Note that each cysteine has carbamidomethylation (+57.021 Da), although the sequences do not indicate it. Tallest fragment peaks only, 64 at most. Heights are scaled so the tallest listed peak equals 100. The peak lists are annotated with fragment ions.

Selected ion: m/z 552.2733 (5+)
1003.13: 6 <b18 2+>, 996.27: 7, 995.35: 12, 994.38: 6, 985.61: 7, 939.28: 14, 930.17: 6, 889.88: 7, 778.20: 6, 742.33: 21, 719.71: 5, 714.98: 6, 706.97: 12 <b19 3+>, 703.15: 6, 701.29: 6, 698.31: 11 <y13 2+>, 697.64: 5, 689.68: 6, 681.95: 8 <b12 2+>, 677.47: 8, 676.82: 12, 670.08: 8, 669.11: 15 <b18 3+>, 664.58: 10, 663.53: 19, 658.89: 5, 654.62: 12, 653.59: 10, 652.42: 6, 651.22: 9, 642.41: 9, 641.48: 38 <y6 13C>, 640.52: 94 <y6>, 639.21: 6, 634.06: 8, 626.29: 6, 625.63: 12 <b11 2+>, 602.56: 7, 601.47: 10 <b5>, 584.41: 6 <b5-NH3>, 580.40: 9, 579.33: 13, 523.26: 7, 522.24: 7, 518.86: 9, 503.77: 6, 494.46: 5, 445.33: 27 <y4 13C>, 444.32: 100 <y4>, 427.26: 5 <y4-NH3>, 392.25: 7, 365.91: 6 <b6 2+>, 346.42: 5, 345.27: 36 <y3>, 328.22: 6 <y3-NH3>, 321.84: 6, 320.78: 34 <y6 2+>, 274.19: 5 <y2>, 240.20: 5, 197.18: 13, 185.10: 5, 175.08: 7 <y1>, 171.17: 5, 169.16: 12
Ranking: {"KTFSHELSDFGLESTTGEIPVVAVR + a calcium ion in place of two protons (+37.947 Da) (site open)": "highly likely"}

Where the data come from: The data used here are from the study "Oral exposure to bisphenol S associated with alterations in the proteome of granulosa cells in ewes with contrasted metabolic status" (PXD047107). This sample is of Ovis aries origin. Conditions of this sample: strain: Ile-de-France; material: granulosa cells from preovulatory follicles; fraction: gel band 1. Proteins were digested with trypsin. Data acquired on LTQ Orbitrap Velos. Fragment masses are of low resolution, good to about 0.5 m/z.